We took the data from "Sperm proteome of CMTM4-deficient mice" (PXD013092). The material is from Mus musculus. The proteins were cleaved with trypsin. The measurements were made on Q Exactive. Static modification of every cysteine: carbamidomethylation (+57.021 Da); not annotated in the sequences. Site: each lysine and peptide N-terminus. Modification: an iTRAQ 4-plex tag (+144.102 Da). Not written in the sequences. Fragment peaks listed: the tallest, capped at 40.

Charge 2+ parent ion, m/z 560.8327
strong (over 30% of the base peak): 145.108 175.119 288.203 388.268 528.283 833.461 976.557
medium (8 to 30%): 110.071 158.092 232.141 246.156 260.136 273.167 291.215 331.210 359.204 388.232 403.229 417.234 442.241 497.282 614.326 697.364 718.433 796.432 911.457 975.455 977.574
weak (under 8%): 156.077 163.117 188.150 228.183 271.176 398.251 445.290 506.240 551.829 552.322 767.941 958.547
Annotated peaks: y2 (288.203), y1 (175.119), b5 (833.461), whole tag (145.108), b4 (718.433), b5²⁺ (417.234), b1 (232.141), y1-NH3 (158.092), y3 (403.229), parent-NH3²⁺ (552.322), y2-NH3 (271.176), parent-H2O²⁺ (551.829)
Proposed sequence: SKVDDLR (high, 95%)
Modifications: only the fixed ones | Explained intensity: 44% | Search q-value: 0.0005 | Source protein: 26S proteasome regulatory subunit 4 (Psmc1, P62192) | Location: 97-103 | Species: Mus musculus | Order not shown by the fragments: K2-D4